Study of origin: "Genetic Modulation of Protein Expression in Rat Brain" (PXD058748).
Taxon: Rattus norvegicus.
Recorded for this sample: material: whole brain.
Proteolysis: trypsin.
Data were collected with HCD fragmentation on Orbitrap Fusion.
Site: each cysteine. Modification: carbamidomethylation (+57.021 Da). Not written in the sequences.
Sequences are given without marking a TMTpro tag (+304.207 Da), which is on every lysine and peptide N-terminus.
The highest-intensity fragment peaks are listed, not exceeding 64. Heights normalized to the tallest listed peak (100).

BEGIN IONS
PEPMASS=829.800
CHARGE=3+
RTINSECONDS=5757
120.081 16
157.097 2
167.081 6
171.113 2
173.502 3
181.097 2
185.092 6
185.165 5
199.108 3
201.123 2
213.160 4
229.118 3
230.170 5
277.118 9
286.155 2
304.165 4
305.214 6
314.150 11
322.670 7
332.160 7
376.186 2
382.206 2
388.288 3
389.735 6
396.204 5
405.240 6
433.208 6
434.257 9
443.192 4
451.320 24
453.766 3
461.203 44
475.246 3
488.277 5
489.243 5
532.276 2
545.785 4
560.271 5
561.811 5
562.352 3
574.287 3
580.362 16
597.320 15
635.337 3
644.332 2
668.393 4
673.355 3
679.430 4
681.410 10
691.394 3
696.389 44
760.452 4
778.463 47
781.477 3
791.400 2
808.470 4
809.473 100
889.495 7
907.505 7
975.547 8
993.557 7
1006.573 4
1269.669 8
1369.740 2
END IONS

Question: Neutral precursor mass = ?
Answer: Subtract 1.00728 from the m/z and multiply the result by 3: 2486.378 Da.

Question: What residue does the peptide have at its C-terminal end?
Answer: Residue: lysine (K).

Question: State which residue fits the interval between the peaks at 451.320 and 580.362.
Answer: The residue matching the gap of 129.042 is glutamate (E), residue mass 129.043.

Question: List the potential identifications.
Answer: EYVLPSFEVLVEPTEK (0.99)

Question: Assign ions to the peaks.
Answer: {"809.47": "b4+", "778.46": "y4+", "696.39": "b3+", "461.20": "internal PSFE", "451.32": "y1+", "580.36": "y2+", "120.08": "immonium F", "597.32": "b2+", "314.15": "internal PSF-H2O", "681.41": "y3+", "434.26": "b1+", "277.12": "internal FE", "975.55": "b6-H2O+", "1269.67": "b8+", "907.51": "y5+", "889.50": "y5-H2O+", "993.56": "b6+", "332.16": "internal PSF", "389.74": "y4++", "305.21": "intact tag", "185.09": "internal PS", "167.08": "internal PS-H2O", "185.17": "internal VL-CO", "560.27": "internal PSFEV", "213.16": "internal VL", "668.39": "a3+", "1006.57": "y6+", "760.45": "y4-H2O+", "562.35": "y2-H2O+", "781.48": "a4+", "229.12": "internal EV", "199.11": "internal PT", "673.36": "internal PSFEVL", "157.10": "internal PS-CO", "201.12": "internal EV-CO", "171.11": "internal PT-CO", "376.19": "internal FEV", "181.10": "internal PT-H2O"}

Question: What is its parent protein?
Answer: Complement C3 (C3, P01026), residues 226 to 241.